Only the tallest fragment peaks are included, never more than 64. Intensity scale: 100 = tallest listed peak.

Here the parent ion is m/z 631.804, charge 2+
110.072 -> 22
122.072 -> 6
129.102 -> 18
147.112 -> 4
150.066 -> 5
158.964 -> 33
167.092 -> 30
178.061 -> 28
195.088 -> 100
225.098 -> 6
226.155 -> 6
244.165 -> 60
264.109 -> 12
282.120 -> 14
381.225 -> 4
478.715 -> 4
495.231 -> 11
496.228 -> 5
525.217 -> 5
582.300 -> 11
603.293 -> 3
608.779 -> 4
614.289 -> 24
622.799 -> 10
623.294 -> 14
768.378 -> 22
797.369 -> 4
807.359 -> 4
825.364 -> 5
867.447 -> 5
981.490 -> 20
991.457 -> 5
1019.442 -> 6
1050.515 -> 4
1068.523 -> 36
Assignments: 110.07 is H immonium, 129.10 is y1-H2O, 147.11 is y1, 167.09 is a2, 195.09 is b2, 225.10 is int HS, 226.16 is y2-H2O, 244.17 is y2, 264.11 is b3-H2O, 282.12 is b3, 381.23 is y3, 495.23 is b5, 525.22 is int WNSH, 582.30 is y5, 603.29 is y10^2, 622.80 is precursor-H2O^2, 623.29 is precursor-NH3^2, 768.38 is y6, 867.45 is y7, 981.49 is y8, 1019.44 is b9, 1050.52 is y9-H2O, 1068.52 is y9
Putative peptide: GHSNVWNSHPK [very strong]
Modifications: none
Calculated monoisotopic mass: 1261.5952 Da

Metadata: Sample origin: Arabidopsis thaliana. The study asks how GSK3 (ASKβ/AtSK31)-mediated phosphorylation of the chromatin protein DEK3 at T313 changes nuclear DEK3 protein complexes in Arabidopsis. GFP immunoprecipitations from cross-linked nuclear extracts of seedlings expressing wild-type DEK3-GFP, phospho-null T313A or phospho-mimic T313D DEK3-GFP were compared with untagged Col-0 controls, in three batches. Recorded for this sample: material: seedling nuclei; time: 10 days old; genotype: DEK3 T313D-GFP (phospho-mimic); treatment: GFP immunoprecipitation; extract: anti-GFP pull-down of cross-linked nuclear extract. Proteins were digested with trypsin. Instrument: Q Exactive; fragmentation: HCD.